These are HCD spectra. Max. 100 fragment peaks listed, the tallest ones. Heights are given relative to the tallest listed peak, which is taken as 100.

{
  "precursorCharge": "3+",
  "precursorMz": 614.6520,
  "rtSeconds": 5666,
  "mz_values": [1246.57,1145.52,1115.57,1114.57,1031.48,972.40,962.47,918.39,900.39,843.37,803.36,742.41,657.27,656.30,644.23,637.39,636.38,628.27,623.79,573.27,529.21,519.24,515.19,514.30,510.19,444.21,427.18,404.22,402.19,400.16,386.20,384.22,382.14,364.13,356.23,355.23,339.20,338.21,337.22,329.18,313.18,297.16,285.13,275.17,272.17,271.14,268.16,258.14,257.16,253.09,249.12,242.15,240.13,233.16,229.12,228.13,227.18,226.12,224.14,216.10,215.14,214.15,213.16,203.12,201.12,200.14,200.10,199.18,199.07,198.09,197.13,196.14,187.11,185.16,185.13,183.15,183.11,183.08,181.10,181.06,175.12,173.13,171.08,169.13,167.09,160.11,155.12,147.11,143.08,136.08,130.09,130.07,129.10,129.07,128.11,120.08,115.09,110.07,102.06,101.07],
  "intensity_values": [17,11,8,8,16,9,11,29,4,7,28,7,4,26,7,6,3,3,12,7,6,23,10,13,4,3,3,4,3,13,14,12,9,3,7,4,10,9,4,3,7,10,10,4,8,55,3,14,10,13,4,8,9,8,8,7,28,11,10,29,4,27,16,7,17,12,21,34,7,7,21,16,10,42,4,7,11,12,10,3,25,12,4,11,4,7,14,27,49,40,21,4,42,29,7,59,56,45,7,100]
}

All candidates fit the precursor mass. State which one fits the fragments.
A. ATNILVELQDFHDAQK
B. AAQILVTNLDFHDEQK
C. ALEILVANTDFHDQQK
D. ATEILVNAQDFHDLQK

AAQILVTNLDFHDEQK, choice B. b and y ions matched: 2 for A, 16 for B, 3 for C and 2 for D.

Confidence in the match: 99%
Peak labels: y1 = 147.11, y2 = 275.17, y3 = 404.22, y4 = 519.24, y5 = 656.30, y6 = 803.36, y6++ = 402.19, y7 = 918.39, y8 = 1031.48, y9 = 1145.52, y9++ = 573.27, y10 = 1246.57, y10++ = 623.79, b2 = 143.08, b3 = 271.14, b4 = 384.22, y1-H2O = 129.10, y1-NH3 = 130.09, y2-H2O = 257.16, y2-NH3 = 258.14, y3-H2O = 386.20, y7-H2O = 900.39, a2 = 115.09, a4 = 356.23, int(AQI) = 313.18, int(TNL) = 329.18, int(QIL) = 355.23, int(DFH) = 400.16, int(TNLD) = 444.21, int(HDEQ) = 510.19, int(DFHD) = 515.19, immonium Q = 101.07, immonium E = 102.06, immonium H = 110.07, immonium F = 120.08